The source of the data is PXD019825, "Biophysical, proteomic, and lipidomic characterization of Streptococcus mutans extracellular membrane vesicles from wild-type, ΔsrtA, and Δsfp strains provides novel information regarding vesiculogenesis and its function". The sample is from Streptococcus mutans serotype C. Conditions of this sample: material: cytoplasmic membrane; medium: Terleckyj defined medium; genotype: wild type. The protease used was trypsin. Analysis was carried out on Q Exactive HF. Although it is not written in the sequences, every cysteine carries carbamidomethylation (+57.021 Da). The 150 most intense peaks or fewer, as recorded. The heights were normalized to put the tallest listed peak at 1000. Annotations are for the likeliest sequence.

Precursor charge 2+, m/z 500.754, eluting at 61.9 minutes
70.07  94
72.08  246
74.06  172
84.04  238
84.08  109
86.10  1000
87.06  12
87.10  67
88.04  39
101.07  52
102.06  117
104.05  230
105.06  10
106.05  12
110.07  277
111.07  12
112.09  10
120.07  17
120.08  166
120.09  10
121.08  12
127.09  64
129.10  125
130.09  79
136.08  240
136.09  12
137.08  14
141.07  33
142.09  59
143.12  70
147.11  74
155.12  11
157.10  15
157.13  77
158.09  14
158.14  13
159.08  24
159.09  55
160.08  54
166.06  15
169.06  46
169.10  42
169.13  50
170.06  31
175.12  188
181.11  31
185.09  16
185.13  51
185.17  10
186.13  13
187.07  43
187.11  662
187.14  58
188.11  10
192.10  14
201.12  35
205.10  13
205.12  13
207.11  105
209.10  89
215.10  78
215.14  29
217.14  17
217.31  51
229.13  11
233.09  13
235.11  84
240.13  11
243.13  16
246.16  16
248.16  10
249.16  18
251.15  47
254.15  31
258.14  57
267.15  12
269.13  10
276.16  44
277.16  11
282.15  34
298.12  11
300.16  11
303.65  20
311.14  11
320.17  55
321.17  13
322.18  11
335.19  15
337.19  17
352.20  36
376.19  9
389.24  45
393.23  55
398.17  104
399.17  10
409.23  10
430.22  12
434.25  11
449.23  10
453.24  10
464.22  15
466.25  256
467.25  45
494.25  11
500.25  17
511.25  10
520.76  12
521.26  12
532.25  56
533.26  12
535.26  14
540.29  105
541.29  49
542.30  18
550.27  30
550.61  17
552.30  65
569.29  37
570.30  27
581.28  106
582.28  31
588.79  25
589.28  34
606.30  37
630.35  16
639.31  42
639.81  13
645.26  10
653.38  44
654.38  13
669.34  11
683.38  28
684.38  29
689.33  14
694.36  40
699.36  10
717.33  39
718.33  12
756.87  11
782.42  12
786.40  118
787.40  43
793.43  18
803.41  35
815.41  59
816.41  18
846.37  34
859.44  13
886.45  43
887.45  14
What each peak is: imm(V) (72.08), imm(E-H2O) (84.04), imm(K-NH3) (84.08), imm(L/I) (86.10), imm(L/I) 13C (87.10), a1 (88.04), imm(E) (102.06), imm(F) (120.08), imm(F) 13C (121.08), y1-H2O (129.10), y1-NH3 (130.09), imm(Y) (136.08), imm(Y) 13C (137.08), y1 (147.11), a2 (187.11), a2 13C (188.11), b2 (215.10), y2-H2O (258.14), y2 (276.16), y3 (389.24), internal-SFY (398.17), internal-SFY 13C (399.17), internal-SFYL (511.25), y4 (552.30), y6 (786.40), y6 13C (787.40)
Putative peptide: DVSFYLEK
How sure: 0.99
Theoretical neutral mass: 999.4913 Da; Intensity explained: 45%; Backbone bonds with an ion: 5 of 7; Source protein: ABC transporter ATP-binding protein (IGS65_006535, A0AAX1K1R1); Taxon: Streptococcus mutans; Order not fixed by the main ion series: D1-V2, S3-F4
Likely co-fragmented peptide: RYPDGQELFFAR (3+, m/z 500.25): y1 (175.12), y2 (246.16), b2 (320.17), y3 (393.23), b4 (532.25), y4 (540.29), y5 (653.38), b6 (717.33), y6 (782.42), b7 (846.37)